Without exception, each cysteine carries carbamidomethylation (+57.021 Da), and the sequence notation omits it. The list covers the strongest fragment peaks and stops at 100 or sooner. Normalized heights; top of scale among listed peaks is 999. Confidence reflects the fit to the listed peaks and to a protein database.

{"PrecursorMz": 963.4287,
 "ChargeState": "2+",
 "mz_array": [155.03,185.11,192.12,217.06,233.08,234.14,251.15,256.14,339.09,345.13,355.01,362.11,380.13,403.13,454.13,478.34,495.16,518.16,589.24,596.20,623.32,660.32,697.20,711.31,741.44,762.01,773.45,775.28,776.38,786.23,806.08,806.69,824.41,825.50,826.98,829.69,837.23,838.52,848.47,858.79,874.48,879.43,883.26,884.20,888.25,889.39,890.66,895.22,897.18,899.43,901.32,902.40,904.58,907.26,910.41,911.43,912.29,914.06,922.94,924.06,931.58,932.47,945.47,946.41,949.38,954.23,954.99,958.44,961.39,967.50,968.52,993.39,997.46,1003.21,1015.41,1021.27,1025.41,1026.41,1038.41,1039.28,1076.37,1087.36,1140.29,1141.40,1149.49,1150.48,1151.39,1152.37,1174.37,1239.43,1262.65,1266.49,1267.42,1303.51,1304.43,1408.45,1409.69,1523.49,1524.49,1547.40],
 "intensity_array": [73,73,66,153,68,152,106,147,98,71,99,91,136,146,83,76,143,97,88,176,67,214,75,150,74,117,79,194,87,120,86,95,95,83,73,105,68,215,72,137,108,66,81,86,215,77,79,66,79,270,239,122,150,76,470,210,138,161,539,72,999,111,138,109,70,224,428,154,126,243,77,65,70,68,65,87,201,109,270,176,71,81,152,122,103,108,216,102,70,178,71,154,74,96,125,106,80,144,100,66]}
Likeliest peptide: NK[+8.0142]EDQYDHLDAADM[+15.9949]TK[+8.0142] - near certain, 99%
Modifications: a heavy SILAC label on K2, oxidation on M14 and a heavy SILAC label on K16
Molecular formula: C66[13C]12H120N18[15N]4O32S
Theoretical neutral mass: 1924.8444 Da
Precursor error: -0.8 ppm
Explained intensity: 37%
From protein: Heat shock 70 kDa protein 4 (HSPA4, P34932)
Location: 718-733
Neutral mass: 1924.843 Da
Order not fixed by the main ion series: N1-K2
What each peak is: {"155.03": "y1", "233.08": "b2-H2O", "234.14": "b2-NH3", "251.15": "b2", "256.14": "y2", "362.11": "b3-H2O", "380.13": "b3", "403.13": "y3", "495.16": "b4", "518.16": "y4", "589.24": "y5", "623.32": "b5", "660.32": "y6", "775.28": "y7", "776.38": "y7 iso1", "786.23": "b6", "838.52": "y14²⁺", "883.26": "b7-H2O", "884.20": "b7-NH3", "888.25": "y8", "889.39": "y8 iso1", "901.32": "b7", "902.40": "b7 iso1", "954.23": "p-H2O²⁺", "1021.27": "b8-NH3", "1025.41": "y9", "1026.41": "y9 iso1", "1038.41": "b8", "1039.28": "b8 iso1", "1151.39": "b9", "1152.37": "b9 iso1", "1266.49": "b10", "1267.42": "b10 iso1", "1303.51": "y11", "1408.45": "b12", "1523.49": "b13", "1524.49": "b13 iso1"}

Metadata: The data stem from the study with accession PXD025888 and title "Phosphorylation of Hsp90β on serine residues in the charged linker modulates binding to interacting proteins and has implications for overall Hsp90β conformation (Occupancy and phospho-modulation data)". Sample origin: Homo sapiens. Data were collected on Orbitrap Fusion. Fragment tolerance: 0.5 m/z.